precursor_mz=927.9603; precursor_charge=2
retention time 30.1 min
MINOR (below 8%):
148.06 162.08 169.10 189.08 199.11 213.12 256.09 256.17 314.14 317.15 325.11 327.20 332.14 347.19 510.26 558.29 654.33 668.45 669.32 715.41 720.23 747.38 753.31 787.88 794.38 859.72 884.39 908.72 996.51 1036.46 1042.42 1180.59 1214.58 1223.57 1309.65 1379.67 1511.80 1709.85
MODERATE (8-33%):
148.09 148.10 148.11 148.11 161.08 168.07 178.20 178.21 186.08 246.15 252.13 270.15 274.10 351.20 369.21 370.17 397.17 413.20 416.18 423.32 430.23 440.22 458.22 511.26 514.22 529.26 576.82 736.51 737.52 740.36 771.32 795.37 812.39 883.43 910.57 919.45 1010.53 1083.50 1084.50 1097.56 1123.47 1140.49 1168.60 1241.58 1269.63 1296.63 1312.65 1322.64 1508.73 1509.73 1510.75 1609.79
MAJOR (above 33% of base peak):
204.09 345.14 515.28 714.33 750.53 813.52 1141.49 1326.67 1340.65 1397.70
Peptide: ASDALAGTASGTHTVPATVQ
Certainty: 0.99
Mods: none; Chemical formula: C77H127N23O30; Calculated mass: 1853.9119 Da; Mass error: -3.2 ppm; Explained intensity: 45%; Backbone bonds with an ion: 13 of 19; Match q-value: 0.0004; Source protein: Cytochrome b-c1 complex subunit Rieske, mitochondrial (LOC112276141, A0A2K1IIJ4); Position in protein: 67-86; Precursor neutral mass: 1853.906 Da; Stretches of unproven order: A1-D3, G11-H13, P16-A17, V19-Q20
Matched peaks:
* 246.15 = y_2 +VQ
* 347.19 = y_3 +T
* 515.28 = y_5 +PA
* 715.41 = y_7 +TV
* 1010.53 = y_10 +GTH
* 1097.56 = y_11 +S
* 1168.60 = y_12 +A
* 1269.63 = y_13 +T
* 1326.67 = y_14 +G
* 1397.70 = y_15 +A
* 274.10 = b_3 +ASD
* 345.14 = b_4 +A
* 458.22 = b_5 +L
* 529.26 = b_6 +A
* 1241.58 = b_14
* 1340.65 = b_15 +V
* 1508.73 = b_17 +PA
* 1609.79 = b_18 +T
* 1309.65 = y_14-17
* 747.38 = y_16-17^2
* 256.09 = b_3-18
* 440.22 = b_5-18
* 511.26 = b_6-18
* 669.32 = b_8-18
* 740.36 = b_9-18
* 1223.57 = b_14-18
* 1322.64 = b_15-18
* 317.15 = a_4
* 430.23 = a_5
* 1312.65 = a_15
* 919.45 = parent-17^2
* 252.13 = int(PAT-18)
* 256.17 = int(ALA)
* 270.15 = int(PAT)
* 369.21 = int(TVPA)
* 1509.73 = b_17 iso1

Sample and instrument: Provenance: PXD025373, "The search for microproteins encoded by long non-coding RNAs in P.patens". Organism of origin: Physcomitrium patens. Sample conditions: material: gametophore; extract: endogenous peptides. The peptides were not produced by a protease digestion step. Instrument = Q Exactive HF; fragmentation = HCD.